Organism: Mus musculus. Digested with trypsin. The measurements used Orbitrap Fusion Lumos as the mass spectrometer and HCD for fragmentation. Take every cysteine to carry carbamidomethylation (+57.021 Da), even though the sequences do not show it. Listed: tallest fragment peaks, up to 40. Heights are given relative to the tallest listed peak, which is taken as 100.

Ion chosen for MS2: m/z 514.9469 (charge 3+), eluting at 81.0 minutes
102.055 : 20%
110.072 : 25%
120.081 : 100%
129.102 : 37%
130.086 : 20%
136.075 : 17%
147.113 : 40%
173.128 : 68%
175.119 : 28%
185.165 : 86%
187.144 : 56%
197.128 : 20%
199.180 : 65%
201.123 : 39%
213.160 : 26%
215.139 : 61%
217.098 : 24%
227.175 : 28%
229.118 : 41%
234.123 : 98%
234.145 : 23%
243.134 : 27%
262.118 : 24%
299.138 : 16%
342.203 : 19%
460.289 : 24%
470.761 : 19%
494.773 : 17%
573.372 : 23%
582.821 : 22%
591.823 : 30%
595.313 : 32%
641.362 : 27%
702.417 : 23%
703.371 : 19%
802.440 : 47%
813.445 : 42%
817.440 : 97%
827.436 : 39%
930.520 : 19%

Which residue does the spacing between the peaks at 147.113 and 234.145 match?
The match is serine (S): gap 87.032, residue mass 87.032.

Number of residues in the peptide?
A total of 13 residues.

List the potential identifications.
NFVELISHQQLSK (99%)

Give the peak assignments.
120.08 -> imm. F, 234.12 -> a2, 147.11 -> y1, 827.44 -> y7, 129.10 -> y1-H2O, 591.82 -> y10++, 641.36 -> y11++, 110.07 -> imm. H, 262.12 -> b2, 234.15 -> y2, 582.82 -> y10-H2O++, 102.06 -> imm. E, 130.09 -> y1-NH3, 342.20 -> int VEL, 470.76 -> y8++

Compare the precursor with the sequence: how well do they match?
-0.9 ppm, based on a calculated m/z of 514.9473.

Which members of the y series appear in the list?
y1, y2, y7, y8, y10 and y11.

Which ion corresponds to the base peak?
m/z 120.081 is identified as imm. F, representing the immonium ion of phenylalanine.